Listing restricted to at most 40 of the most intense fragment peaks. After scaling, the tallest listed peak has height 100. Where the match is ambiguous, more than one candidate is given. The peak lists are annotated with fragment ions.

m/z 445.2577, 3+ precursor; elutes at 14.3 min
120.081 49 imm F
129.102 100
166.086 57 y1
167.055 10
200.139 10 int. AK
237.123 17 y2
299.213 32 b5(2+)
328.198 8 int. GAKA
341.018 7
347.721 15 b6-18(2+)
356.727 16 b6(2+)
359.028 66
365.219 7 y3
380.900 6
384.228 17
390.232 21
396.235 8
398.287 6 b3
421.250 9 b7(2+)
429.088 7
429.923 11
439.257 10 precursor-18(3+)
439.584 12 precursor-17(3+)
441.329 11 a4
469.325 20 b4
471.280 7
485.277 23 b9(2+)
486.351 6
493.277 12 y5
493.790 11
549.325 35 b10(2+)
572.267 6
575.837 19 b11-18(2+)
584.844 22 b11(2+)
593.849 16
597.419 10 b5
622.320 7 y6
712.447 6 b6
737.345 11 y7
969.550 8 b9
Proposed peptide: RKIAKDEGAKAF
Estimated confidence: very high
Also possible: none
Molecular formula: C59H100N18O17
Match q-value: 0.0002

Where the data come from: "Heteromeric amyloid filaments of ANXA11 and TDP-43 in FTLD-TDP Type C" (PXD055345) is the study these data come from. Biological source: Homo sapiens. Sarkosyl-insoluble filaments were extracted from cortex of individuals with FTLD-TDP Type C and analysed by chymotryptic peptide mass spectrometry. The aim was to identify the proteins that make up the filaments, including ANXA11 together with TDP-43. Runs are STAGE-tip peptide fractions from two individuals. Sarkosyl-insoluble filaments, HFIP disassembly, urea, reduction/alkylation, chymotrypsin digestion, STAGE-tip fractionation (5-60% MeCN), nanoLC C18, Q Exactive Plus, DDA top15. Recorded for this sample: material: prefrontal cortex, sarkosyl-insoluble filament extract; clinical group: FTLD-TDP type C; extract: sarkosyl-insoluble, chymotrypsin digest; fraction: 4. Protease used: chymotrypsin. The measurements used Q Exactive Plus as the mass spectrometer and HCD for fragmentation.